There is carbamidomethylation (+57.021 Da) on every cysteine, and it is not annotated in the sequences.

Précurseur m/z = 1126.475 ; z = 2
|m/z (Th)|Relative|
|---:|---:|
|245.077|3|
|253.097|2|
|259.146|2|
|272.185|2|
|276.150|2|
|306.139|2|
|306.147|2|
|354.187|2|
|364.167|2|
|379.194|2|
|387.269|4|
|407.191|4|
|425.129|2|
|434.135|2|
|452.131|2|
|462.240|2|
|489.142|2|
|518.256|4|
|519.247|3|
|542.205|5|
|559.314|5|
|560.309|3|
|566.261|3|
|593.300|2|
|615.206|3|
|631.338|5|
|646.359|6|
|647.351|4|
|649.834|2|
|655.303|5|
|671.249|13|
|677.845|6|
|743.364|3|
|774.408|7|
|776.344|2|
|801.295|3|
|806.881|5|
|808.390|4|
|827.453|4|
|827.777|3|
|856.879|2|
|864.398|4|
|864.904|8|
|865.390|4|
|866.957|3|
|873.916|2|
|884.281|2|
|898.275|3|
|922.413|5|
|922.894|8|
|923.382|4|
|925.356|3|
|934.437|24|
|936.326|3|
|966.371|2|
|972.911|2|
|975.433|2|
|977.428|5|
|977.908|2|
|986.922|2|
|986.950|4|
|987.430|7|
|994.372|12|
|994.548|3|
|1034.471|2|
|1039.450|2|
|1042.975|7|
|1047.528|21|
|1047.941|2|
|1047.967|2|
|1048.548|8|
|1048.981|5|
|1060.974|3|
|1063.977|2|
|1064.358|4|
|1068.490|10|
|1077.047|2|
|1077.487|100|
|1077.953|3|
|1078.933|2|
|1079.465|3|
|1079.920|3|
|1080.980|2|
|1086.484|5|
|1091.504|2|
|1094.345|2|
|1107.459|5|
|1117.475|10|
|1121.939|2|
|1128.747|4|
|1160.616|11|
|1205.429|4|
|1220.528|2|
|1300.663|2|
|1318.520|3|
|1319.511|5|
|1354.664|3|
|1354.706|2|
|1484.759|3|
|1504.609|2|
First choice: S[+79.9663]IEDDEEGHLICQSGDVLR, firm
Modified residues: phosphorylation on S1 | Explained intensity: 54% | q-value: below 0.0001 | Protein match: Dual specificity protein kinase CLK4 (CLK4, Q9HAZ1) | Taxon: Homo sapiens | Measured neutral mass: 2250.935 Da
Ions assigned:
245.077: internal-ED
253.097: a2
387.269: y3
489.142: internal-EDDE
542.205: b5-H3PO4
559.314: y5
646.359: y6
671.249: b6-H3PO4
677.845: y12++
774.408: y7
806.881: y14++
864.398: y15++
898.275: b7
934.437: y8
977.428: y17-H2O++
977.908: y17-NH3++
994.372: b9-H3PO4
1034.471: y18-NH3++
1042.975: y18++
1047.528: y9
1077.487: p-H3PO4++
1107.459: b10-H3PO4
1117.475: p-H2O++
1160.616: y10
1205.429: b10
1220.528: b11-H3PO4
1318.520: b11
1354.706: y12

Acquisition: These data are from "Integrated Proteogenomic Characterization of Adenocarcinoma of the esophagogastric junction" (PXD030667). Sample origin: Homo sapiens. Cleavage enzyme: trypsin. The measurements were made on autoflex.